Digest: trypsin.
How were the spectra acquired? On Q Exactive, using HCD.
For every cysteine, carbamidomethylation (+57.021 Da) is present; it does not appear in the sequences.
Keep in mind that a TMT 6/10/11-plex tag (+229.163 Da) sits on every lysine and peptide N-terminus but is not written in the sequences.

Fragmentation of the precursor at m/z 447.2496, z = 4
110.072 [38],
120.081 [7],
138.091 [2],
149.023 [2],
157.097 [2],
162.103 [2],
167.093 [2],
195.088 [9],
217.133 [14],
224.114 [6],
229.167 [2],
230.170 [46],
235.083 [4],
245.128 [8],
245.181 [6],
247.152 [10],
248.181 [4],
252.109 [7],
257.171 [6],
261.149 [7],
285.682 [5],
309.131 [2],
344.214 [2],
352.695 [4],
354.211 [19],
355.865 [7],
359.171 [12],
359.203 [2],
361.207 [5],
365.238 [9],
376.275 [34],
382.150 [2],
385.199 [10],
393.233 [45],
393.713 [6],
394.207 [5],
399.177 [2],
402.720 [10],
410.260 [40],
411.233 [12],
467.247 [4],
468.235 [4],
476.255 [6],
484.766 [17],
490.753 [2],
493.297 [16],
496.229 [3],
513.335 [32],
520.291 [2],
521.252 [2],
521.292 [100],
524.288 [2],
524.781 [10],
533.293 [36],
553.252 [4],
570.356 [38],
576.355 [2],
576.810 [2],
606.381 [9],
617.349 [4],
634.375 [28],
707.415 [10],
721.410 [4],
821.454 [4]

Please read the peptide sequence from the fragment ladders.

Precursor at m/z 447.2496 and 4+, hence neutral mass 1784.969 Da.

Series: y; read from: C-terminus; start: water plus a proton (19.018):
y1 376.275: +357.257 = K(+229.16)
y2 513.335: +137.060 = H
y3 570.356: +57.021 = G
y4 707.415: +137.059 = H
y5 821.454: +114.039 = N
The last y ion falls 964.52 short of MH+, which corresponds to an unresolved gap

Reading the b ions from the N-terminus, with a proton (1.007) as the start:
b1 393.233: +392.226 = Y with the terminal +229.16
b2 521.292: +128.059 = Q
b3 634.375: +113.083 = L/I
b4 721.410: +87.035 = S

Joining the ladders at b 721.410 and y 821.454: 244.12 = a gap consistent with F + P, or L/I + M

Sequence with mass gaps: YQLS{244.12}NHGHK. L stands for leucine or isoleucine, which have the same mass.

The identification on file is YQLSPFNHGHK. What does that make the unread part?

244.12 Da is PF, whose residues add up to 244.121.
The peptide's calculated mass is 1784.973 Da.

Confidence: high, 99%
Interpreted peaks: y1+ (376.28) | y2+ (513.34) | y2++ (257.17) | y3+ (570.36) | y3++ (285.68) | y4+ (707.42) | y4++ (354.21) | y5+ (821.45) | y5++ (411.23) | y6++ (484.77) | y7++ (533.29) | y7+++ (355.87) | y8++ (576.81) | b1+ (393.23) | b2+ (521.29) | b3+ (634.38) | b4+ (721.41) | y5-NH3++ (402.72) | y6-NH3++ (476.26) | y7-NH3++ (524.78) | b3-NH3+ (617.35) | a1+ (365.24) | a2+ (493.30) | a3+ (606.38) | internal-HG-CO (167.09) | internal-HG (195.09) | internal-PF-CO (217.13) | internal-NH-CO (224.11) | internal-PF (245.13) | internal-NH (252.11) | internal-NHG (309.13) | internal-PFN (359.17) | internal-FNH (399.18) | internal-PFNH (496.23) | internal-PFNHG (553.25) | H immonium (110.07) | F immonium (120.08) | whole tag (230.17)